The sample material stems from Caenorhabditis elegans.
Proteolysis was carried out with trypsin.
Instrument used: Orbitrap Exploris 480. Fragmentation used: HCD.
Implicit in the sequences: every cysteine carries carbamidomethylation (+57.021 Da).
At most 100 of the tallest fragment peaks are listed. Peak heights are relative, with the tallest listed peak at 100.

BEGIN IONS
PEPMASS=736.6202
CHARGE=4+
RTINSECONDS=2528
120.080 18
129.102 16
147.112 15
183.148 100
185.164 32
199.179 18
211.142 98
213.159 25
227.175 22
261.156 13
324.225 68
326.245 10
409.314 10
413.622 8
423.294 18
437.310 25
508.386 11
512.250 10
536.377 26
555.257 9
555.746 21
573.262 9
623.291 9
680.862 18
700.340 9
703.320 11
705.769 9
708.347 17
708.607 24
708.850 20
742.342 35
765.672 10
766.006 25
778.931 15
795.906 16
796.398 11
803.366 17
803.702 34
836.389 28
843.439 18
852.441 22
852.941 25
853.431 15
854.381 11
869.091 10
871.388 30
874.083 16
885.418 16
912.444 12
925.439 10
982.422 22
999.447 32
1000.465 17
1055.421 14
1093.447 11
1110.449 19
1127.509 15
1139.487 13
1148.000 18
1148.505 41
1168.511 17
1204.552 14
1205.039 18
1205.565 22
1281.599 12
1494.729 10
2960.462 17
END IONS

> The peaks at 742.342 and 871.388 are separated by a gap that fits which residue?
The difference is 129.046, which corresponds to glutamate (E), residue mass 129.043.

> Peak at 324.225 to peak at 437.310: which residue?
The gap amounts to 113.085; the matching residue is leucine or isoleucine (L/I) at residue mass 113.084.

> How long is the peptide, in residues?
It contains 26 residues.

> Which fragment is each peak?
- y1-H2O+, 129.102
- y1+, 147.112
- a2+, 183.148
- internal-LV-CO, 185.164
- internal-IL-CO, 199.179
- b2+, 211.142
- internal-LV, 213.159
- internal-IL, 227.175
- y2+, 261.156
- b3+, 324.225
- a4+, 409.314
- internal-PILV, 423.294
- b4+, 437.310
- a5+, 508.386
- y4+, 512.250
- b5+, 536.377
- y9-H2O++, 555.257
- y9-NH3++, 555.746
- y5-H2O+, 623.291
- y25++++, 708.347
- y6+, 742.342
- y20+++, 765.672
- y20+++ isotope, 766.006
- y21+++, 803.366
- y21+++ isotope, 803.702
- y22+++, 836.389
- b16-H2O++, 843.439
- b16++, 852.441
- b16++ isotope, 852.941
- y7+, 871.388
- y23+++, 874.083
- y15++, 885.418
- y8-NH3+, 982.422
- y8+, 999.447
- y9+, 1127.509
- y20-NH3++, 1139.487
- y20++, 1148.000
- y20++ isotope, 1148.505
- y21++, 1204.552

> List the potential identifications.
LPILVISEGDHPTTTEIQQETENHNK - 0.99